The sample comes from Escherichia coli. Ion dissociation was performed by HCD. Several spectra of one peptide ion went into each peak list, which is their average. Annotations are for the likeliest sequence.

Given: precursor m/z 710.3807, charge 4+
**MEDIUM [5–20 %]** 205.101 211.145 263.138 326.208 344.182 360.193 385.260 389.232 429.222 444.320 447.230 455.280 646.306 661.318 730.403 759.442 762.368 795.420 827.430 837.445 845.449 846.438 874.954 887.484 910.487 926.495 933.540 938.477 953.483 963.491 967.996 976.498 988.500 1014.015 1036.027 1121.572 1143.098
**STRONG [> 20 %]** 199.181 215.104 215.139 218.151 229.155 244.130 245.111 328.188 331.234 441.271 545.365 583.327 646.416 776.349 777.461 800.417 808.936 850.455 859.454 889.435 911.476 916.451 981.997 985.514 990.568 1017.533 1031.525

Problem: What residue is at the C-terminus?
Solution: Lysine (K).

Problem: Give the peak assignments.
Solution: 218.151 -> y2 +AK | 331.234 -> y3 +I | 444.320 -> y4 +L | 545.365 -> y5 +T | 646.416 -> y6 +T | 777.461 -> y7 +M | 389.232 -> y7(2+) | 933.540 -> y9 +GV | 990.568 -> y10 +G | 985.514 -> y19(2+) | 1036.027 -> y20(2+) +T | 1143.098 -> y22(2+) +DV | 215.104 -> b2 +DV | 328.188 -> b3 +L | 441.271 -> b4 +L | 759.442 -> y7-H2O | 976.498 -> y19-H2O(2+) | 447.230 -> internal-MTTL

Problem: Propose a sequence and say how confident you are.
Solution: DVLLLDVTPLSLGIETMGGVMTTLIAK with a potassium ion in place of a proton (+37.956 Da) (unlocalised) (0.99)

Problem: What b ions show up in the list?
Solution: b2, b3 and b4.

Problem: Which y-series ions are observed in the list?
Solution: y2, y3, y4, y5, y6, y7, y9, y10, y19, y20 and y22.

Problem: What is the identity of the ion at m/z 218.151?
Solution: m/z 218.151 corresponds to y2, i.e. the last 2 residues (AK), charge 1+.

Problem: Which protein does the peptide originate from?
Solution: Chaperone protein DnaK (dnaK, P0A6Y8), residues 388 to 414.